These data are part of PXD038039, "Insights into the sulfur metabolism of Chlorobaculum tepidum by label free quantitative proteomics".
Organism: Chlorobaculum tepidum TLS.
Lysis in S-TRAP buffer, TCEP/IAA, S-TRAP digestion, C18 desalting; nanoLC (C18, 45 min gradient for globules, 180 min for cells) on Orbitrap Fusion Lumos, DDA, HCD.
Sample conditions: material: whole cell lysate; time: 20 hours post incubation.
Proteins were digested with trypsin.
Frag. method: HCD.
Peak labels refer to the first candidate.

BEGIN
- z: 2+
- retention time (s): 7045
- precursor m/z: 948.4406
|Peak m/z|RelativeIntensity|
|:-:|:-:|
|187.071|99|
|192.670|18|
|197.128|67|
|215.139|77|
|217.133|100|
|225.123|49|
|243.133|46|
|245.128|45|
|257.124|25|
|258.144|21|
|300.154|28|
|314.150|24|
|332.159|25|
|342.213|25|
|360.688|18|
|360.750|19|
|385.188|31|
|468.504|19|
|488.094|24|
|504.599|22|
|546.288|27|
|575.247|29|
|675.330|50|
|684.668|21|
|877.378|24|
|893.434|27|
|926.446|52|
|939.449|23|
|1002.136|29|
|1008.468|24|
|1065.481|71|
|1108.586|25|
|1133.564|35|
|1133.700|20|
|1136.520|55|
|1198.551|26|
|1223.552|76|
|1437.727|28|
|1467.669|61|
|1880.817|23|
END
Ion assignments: 546.288 y(5), 675.330 y(6) +E, 893.434 y(8) +FA, 1008.468 y(9) +D, 1065.481 y(10) +G, 1136.520 y(11) +A, 1223.552 y(12) +S, 1467.669 y(14) +PF, 243.133 b(2) +EI, 300.154 b(3) +G, 258.144 y(2)-H2O, 225.123 b(2)-H2O, 215.139 a(2), 187.071 internal GE, 217.133 internal PF-CO, 245.128 internal PF, 314.150 internal PFS-H2O, 332.159 internal PFS, 575.247 internal PFSAGD
Likeliest peptide: EIGEPFSAGDFAEQAAEK
Assignment confidence: near certain
Close rivals: -
PTMs: none
Calculated monoisotopic mass: 1894.8585 Da
Precursor mass error: +4.3 ppm
Intensity explained: 62%
Bonds covered: 10 of 17
Protein match: tRNA dimethylallyltransferase (miaA, Q8KDS2)
Location: 68-85
Species: Chlorobaculum tepidum
Precursor neutral mass: 1894.867 Da